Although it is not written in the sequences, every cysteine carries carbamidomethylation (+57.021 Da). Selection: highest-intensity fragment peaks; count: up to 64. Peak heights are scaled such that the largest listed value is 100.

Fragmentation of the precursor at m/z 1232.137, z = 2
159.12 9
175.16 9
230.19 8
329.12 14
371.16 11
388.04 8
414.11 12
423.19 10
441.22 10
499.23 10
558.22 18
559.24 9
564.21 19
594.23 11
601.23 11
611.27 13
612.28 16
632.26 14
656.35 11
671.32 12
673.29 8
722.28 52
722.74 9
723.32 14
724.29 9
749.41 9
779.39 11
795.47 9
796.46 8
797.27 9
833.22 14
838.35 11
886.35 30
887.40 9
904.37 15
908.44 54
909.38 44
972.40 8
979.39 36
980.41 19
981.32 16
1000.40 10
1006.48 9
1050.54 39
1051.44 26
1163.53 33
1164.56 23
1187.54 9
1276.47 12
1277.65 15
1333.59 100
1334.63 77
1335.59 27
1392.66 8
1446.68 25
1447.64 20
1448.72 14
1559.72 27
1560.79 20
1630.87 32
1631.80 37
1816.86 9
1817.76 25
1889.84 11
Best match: STASQTAWALIGLLAAGEGTGNFAR, probability 0.99
PTMs: none; Elemental formula: C108H171N31O35; Matched intensity: 64%; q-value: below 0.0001; Protein match: Squalene-hopene cyclase (Tery_0727, Q118B5); Location: 549-573; Taxon: Trichodesmium erythraeum; Measured neutral mass: 2462.259 Da; Stretches of unproven order: S1-A7, G17-E18, G19-T20, G21-A24
Fragment matches:
- 159.12: immonium W
- 175.16: y1
- 329.12: b4-H2O
- 558.22: b6-H2O
- 564.21: y5
- 722.28: y7
- 833.22: b8
- 886.35: b9-H2O
- 904.37: b9
- 908.44: y9
- 979.39: y10
- 980.41: y10 13C
- 1000.40: b10-NH3
- 1050.54: y11
- 1051.44: y11 13C
- 1163.53: y12
- 1164.56: y12 13C
- 1187.54: b12
- 1276.47: y13
- 1333.59: y14
- 1334.63: y14 13C
- 1446.68: y15
- 1447.64: y15 13C
- 1559.72: y16
- 1560.79: y16 13C
- 1630.87: y17
- 1631.80: y17 13C
- 1816.86: y18

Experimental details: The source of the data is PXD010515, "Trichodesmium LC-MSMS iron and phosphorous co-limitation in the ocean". Derived from Trichodesmium erythraeum IMS101. Enzymatic digestion was performed using trypsin. Measurements were performed with Orbitrap Fusion as the instrument. Fragment tolerance: 0.5 m/z.